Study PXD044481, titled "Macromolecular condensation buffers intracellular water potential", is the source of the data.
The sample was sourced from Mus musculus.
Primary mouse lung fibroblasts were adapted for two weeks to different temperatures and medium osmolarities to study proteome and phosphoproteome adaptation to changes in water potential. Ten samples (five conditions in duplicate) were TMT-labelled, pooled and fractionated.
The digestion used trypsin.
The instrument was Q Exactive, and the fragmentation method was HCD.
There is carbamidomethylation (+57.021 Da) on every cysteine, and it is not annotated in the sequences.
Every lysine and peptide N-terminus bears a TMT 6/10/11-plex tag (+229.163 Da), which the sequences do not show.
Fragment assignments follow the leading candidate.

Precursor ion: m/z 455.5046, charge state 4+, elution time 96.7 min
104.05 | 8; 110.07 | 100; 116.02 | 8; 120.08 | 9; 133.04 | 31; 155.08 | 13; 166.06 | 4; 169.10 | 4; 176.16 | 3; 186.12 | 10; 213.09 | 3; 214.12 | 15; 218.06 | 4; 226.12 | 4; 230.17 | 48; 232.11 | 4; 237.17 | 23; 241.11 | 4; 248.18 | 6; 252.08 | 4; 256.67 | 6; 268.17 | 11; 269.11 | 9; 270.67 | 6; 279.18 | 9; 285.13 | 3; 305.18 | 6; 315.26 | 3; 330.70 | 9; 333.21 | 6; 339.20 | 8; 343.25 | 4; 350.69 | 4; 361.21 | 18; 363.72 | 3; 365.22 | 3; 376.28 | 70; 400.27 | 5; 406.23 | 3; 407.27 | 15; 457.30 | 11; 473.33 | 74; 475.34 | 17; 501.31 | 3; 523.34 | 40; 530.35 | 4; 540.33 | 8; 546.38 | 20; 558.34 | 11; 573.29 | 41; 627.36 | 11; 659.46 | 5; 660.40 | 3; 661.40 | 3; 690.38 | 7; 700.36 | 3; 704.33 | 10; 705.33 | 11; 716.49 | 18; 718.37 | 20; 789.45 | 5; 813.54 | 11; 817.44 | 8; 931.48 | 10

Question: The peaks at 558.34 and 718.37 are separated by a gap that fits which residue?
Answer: The gap equals 160.03 and corresponds to cysteine (C) with carbamidomethylation, which has a residue mass of 160.03.

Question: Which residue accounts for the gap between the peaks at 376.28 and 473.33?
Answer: The two peaks differ by 97.05; this matches proline (P), residue mass 97.05.

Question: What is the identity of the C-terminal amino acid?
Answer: K = lysine.

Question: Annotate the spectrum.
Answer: 376.28 [y1 +K], 473.33 [y2 +P], 237.17 [y2++], 789.45 [y5 +GCV], 343.25 [b1 +L], 400.27 [b2 +G], 457.30 [b3 +G], 558.34 [b4 +T], 718.37 [b5 +C], 817.44 [b6 +V], 931.48 [b7 +N], 540.33 [b4-H2O], 700.36 [b5-H2O], 315.26 [a1], 530.35 [a4], 690.38 [a5], 133.04 [Imm-C(cam)], 230.17 [tag ion]

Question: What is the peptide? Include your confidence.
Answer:
1) LGGTCVNVGCVPK (prob. 99%)

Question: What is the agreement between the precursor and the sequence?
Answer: The error is -0.3 ppm, given a calculated m/z of 455.5047.

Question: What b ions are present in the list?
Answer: b1, b2, b3, b4, b5, b6 and b7.

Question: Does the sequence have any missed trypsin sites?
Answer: The peptide contains none.